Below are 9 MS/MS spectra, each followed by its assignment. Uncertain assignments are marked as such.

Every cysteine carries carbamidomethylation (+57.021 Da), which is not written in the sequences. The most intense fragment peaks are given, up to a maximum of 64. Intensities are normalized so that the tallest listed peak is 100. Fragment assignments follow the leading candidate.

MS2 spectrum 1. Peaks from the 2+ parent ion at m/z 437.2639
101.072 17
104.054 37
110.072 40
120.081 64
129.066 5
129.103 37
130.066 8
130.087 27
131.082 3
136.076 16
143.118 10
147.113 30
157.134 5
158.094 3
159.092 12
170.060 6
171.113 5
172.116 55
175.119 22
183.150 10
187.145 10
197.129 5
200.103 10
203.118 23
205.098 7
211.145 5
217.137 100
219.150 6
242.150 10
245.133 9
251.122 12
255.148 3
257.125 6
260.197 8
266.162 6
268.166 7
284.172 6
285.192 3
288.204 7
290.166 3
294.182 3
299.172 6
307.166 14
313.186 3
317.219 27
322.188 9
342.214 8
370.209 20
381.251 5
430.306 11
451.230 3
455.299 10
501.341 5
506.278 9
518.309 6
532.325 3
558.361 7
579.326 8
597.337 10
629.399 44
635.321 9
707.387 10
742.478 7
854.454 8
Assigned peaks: 104.054 = imm(M) | 129.103 = y1-H2O | 130.087 = y1-NH3 | 147.113 = y1 | 200.103 = internal AGA | 217.137 = a2 | 242.150 = internal IAG | 245.133 = b2 | 260.197 = y2 | 299.172 = internal GALG | 313.186 = internal IAGA | 317.219 = y3 | 430.306 = y4 | 501.341 = y5 | 558.361 = y6 | 629.399 = y7 | 742.478 = y8
Ranked matches:
- MIAGALGLK (prob. 99%)
Matched intensity: 42% | Precursor neutral mass: 872.513 Da

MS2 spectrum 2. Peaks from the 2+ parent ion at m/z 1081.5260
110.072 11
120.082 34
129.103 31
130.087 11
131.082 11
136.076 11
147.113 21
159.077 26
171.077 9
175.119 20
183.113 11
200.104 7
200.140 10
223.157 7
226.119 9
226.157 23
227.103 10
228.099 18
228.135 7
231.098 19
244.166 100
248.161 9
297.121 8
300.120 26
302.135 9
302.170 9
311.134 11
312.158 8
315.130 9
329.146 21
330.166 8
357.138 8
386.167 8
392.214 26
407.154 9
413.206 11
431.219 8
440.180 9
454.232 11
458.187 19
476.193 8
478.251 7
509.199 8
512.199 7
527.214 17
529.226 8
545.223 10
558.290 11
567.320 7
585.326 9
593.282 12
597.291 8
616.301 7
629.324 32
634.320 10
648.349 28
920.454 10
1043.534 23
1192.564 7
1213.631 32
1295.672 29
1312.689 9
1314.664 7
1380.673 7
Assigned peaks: 129.103 = y1-H2O | 130.087 = y1-NH3 | 131.082 = a2 | 147.113 = y1 | 159.077 = b2 | 200.104 = internal AQ | 228.099 = b3-H2O | 231.098 = internal TE | 244.166 = y2 | 302.135 = internal TEA | 315.130 = internal QAD | 329.146 = b4-H2O | 386.167 = internal AQAD | 413.206 = y4-NH3 | 458.187 = b5-H2O | 476.193 = b5 | 545.223 = b6-H2O | 558.290 = y5 | 629.324 = y6 | 648.349 = y13-NH3++ | 1043.534 = y10 | 1213.631 = y12 | 1295.672 = y13-NH3 | 1312.689 = y13
Ranked matches:
- SASTESSAEVGLTEALAQADPK (prob. 90%)
Matched intensity: 53% | Precursor neutral mass: 2161.037 Da

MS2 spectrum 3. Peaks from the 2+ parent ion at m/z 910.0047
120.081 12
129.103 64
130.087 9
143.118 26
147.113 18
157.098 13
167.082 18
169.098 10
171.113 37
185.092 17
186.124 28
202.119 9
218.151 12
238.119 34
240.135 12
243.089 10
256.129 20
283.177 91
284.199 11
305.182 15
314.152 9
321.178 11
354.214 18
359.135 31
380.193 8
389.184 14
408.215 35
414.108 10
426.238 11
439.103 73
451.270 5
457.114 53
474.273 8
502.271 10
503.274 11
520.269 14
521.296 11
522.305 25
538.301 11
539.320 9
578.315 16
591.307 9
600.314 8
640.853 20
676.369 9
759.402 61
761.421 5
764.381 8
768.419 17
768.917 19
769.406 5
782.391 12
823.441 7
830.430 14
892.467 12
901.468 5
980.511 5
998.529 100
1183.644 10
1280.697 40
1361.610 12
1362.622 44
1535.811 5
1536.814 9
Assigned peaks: 129.103 = y1-H2O | 130.087 = y1-NH3 | 143.118 = a2 | 147.113 = y1 | 171.113 = b2 | 218.151 = y2 | 238.119 = internal PSA-H2O | 240.135 = internal PAA | 256.129 = internal PSA | 283.177 = internal PGK | 284.199 = b3 | 305.182 = y3 | 354.214 = internal APGK | 451.270 = internal PGKPA | 502.271 = y6-H2O | 520.269 = y6 | 522.305 = b12-NH3++ | 538.301 = internal PSAPGK | 539.320 = b6 | 591.307 = y7 | 640.853 = y15++ | 676.369 = y16++ | 759.402 = y9 | 768.419 = y18++ | 768.917 = y18++ 13C | 830.430 = y10 | 901.468 = y11 | 980.511 = y12-H2O | 998.529 = y12 | 1183.644 = y14 | 1280.697 = y15 | 1535.811 = y18 | 1536.814 = y18 13C
Ranked matches:
- GILPSAPGKPAAPAAGSASAK (prob. 99%)
Matched intensity: 59% | Precursor neutral mass: 1817.995 Da

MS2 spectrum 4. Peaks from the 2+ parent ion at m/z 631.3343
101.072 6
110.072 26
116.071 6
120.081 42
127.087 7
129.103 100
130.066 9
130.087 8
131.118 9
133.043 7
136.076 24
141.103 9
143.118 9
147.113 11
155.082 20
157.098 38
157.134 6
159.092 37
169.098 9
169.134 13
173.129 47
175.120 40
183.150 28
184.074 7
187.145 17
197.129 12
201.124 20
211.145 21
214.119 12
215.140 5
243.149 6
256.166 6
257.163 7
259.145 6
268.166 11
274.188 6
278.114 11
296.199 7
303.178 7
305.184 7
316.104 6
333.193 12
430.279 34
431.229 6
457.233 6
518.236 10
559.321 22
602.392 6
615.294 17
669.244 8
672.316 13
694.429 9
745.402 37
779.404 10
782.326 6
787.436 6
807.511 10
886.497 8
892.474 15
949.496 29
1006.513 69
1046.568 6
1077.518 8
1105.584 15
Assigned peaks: 120.081 = imm(F) | 129.103 = a2 | 157.098 = b2 | 159.092 = imm(W) | 175.120 = y1 | 214.119 = internal VGG | 256.166 = b3 | 257.163 = y2-NH3 | 274.188 = y2 | 430.279 = y4 | 559.321 = y5 | 745.402 = y6 | 892.474 = y7 | 949.496 = y8 | 1006.513 = y9 | 1105.584 = y10
Ranked matches:
- GVVGGFWEGVVR (prob. 90%)
Matched intensity: 48% | Precursor neutral mass: 1260.654 Da

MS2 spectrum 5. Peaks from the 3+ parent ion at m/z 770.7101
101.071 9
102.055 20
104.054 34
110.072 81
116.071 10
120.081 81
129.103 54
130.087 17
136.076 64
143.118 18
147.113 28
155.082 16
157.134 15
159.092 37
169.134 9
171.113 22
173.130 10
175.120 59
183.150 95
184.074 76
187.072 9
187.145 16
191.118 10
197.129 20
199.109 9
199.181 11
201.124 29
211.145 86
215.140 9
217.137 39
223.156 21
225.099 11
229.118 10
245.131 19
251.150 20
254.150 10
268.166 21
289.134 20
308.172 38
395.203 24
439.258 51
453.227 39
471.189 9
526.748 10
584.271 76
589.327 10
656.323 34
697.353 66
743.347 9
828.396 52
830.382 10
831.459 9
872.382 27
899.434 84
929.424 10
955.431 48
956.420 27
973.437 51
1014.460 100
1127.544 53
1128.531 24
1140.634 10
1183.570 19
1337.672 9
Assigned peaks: 102.055 = imm(E) | 104.054 = imm(M) | 110.072 = imm(H) | 120.081 = imm(F) | 143.118 = a2 | 171.113 = b2 | 175.120 = y1 | 183.150 = internal PL-CO | 187.072 = internal DA | 199.109 = internal TP | 201.124 = internal LD-CO | 211.145 = internal PL | 217.137 = internal MI-CO | 225.099 = internal HS | 229.118 = internal LD | 245.131 = internal MI | 289.134 = y2-NH3 | 308.172 = b3 | 395.203 = b4 | 439.258 = internal PLLD | 453.227 = y3 | 526.748 = b10-H2O++ | 584.271 = y4 | 656.323 = b6 | 697.353 = y5 | 743.347 = b7 | 828.396 = y6 | 872.382 = b8 | 899.434 = y7 | 955.431 = b9-H2O | 956.420 = b9-NH3 | 973.437 = b9 | 1014.460 = y8 | 1127.544 = y9 | 1183.570 = b11 | 1337.672 = y11
Ranked matches:
- AVHSFNSETPLLDAMIMFMR (prob. 99%)
Matched intensity: 72% | Precursor neutral mass: 2309.108 Da

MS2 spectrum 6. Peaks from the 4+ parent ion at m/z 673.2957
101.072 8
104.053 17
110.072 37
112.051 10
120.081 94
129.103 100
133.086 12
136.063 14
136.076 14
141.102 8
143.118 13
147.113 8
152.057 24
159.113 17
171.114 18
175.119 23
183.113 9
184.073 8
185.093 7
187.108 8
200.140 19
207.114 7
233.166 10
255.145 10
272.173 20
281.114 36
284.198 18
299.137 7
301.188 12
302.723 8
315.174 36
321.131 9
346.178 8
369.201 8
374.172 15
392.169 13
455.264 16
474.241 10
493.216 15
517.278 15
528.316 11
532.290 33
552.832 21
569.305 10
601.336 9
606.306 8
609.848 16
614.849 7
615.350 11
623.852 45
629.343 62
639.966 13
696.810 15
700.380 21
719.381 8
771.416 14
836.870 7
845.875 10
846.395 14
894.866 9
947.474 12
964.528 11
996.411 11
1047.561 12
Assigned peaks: 101.072 = imm(Q) | 104.053 = imm(M) | 110.072 = imm(H) | 120.081 = imm(F) | 136.076 = imm(Y) | 175.119 = y1 | 207.114 = a2 | 255.145 = y2-NH3 | 272.173 = y2 | 299.137 = internal PSN | 315.174 = y5++ | 532.290 = y4 | 629.343 = y5 | 696.810 = b13-H3PO4++ | 700.380 = y6 | 771.416 = y7 | 845.875 = b16-H3PO4++ | 894.866 = b16++
Ranked matches:
- FSSASHNQHPMVS(ph)PSNMAAPPYPR (prob. 45%)
- FS(ph)SASHNQHPMVSPSNMAAPPYPR (prob. 20%)
- FSS(ph)ASHNQHPMVSPSNMAAPPYPR (prob. 15%)
- FSSAS(ph)HNQHPMVSPSNMAAPPYPR (prob. 10%)
The fragments leave the site open.
Precursor neutral mass: 2689.154 Da

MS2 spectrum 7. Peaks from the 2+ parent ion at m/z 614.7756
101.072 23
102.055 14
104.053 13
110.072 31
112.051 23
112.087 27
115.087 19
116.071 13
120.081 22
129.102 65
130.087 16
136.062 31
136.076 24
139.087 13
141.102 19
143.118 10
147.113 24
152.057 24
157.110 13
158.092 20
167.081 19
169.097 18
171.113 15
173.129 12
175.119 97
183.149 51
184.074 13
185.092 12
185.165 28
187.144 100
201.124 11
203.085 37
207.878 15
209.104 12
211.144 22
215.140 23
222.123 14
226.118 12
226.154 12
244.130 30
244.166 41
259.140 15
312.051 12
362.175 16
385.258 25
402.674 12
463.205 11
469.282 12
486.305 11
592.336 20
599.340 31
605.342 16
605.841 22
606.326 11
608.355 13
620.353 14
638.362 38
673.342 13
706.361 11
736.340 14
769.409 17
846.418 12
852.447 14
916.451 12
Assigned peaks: 104.053 = imm(M) | 112.087 = imm(R-NH3) | 157.110 = y1-H2O | 158.092 = y1-NH3 | 175.119 = y1 | 187.144 = a2 | 215.140 = b2 | 362.175 = b3 | 385.258 = y3 | 638.362 = y6-H3PO4 | 736.340 = y6 | 769.409 = y7-H3PO4
Ranked matches:
- TIM(ox)MPSS(ph)PIR (prob. 80%)
- TIM(ox)MPS(ph)SPIR (prob. 20%)
The fragments leave the site open.
Precursor neutral mass: 1227.537 Da

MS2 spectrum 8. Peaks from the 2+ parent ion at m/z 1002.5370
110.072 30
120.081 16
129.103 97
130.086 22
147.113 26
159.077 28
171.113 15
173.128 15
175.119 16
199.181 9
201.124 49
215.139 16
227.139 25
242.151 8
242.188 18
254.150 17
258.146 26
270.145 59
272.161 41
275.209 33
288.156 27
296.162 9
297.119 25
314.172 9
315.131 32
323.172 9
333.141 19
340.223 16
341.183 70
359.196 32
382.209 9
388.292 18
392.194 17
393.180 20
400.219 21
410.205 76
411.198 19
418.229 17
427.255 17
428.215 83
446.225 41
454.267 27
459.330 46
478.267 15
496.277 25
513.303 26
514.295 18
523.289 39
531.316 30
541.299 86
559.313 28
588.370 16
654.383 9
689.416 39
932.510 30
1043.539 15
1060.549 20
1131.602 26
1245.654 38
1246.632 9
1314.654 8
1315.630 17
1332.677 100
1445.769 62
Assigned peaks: 129.103 = y1-H2O | 130.086 = y1-NH3 | 147.113 = y1 | 159.077 = b2 | 171.113 = internal GI | 173.128 = internal IS-CO | 201.124 = internal IS | 242.188 = internal LK | 254.150 = b3-H2O | 258.146 = internal GIS | 270.145 = internal ISS-H2O | 272.161 = b3 | 275.209 = y2 | 288.156 = internal ISS | 296.162 = internal EAL-H2O | 314.172 = internal EAL | 341.183 = b4-H2O | 359.196 = b4 | 388.292 = y3 | 418.229 = a5 | 428.215 = b5-H2O | 446.225 = b5 | 459.330 = y4 | 531.316 = a6 | 541.299 = b6-H2O | 559.313 = b6 | 588.370 = y5 | 654.383 = b7-H2O | 689.416 = y6 | 932.510 = y8 | 1043.539 = y9-NH3 | 1060.549 = y9 | 1131.602 = y10 | 1245.654 = y11 | 1314.654 = y12-H2O | 1315.630 = b13 | 1332.677 = y12 | 1445.769 = y13
Ranked matches:
- TGISSIISNAQNETEALKK (prob. 99%)
Matched intensity: 70% | Precursor neutral mass: 2003.059 Da

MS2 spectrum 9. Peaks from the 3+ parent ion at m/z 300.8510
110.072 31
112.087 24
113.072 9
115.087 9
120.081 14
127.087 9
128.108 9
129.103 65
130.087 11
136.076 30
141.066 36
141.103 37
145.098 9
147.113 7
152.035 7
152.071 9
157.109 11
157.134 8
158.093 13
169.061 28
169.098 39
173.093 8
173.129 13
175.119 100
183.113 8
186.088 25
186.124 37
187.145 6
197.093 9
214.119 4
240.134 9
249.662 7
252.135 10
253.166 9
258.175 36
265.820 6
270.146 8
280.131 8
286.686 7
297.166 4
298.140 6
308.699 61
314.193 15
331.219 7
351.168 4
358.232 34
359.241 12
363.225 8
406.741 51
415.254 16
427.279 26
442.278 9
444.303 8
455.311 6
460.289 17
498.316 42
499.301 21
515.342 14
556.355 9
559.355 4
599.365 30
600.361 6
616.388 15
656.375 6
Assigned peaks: 112.087 = imm(R-NH3) | 145.098 = internal TA-CO | 157.109 = y1-H2O | 158.093 = a2 | 169.061 = b2-NH3 | 173.093 = internal TA | 175.119 = y1 | 186.088 = b2 | 186.124 = internal NV-CO | 214.119 = internal NV | 249.662 = y4-NH3++ | 258.175 = y4++ | 308.699 = y5++ | 314.193 = y2-NH3 | 331.219 = y2 | 358.232 = y6++ | 406.741 = y7-NH3++ | 415.254 = y7++ | 427.279 = y3-NH3 | 442.278 = internal TALR | 444.303 = y3 | 498.316 = y4-NH3 | 515.342 = y4 | 599.365 = y5-NH3 | 616.388 = y5
Ranked matches:
- ANVTALRR (prob. 99%)
Matched intensity: 54% | Precursor neutral mass: 899.531 Da

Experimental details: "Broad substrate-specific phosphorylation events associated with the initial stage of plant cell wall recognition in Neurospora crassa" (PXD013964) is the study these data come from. The specimen is from Neurospora crassa. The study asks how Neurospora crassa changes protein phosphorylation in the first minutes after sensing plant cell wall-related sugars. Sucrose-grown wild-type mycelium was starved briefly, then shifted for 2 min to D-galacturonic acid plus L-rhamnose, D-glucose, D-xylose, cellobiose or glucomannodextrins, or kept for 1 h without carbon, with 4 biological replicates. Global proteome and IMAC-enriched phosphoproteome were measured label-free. Proteolysis: trypsin. MS used: Q Exactive.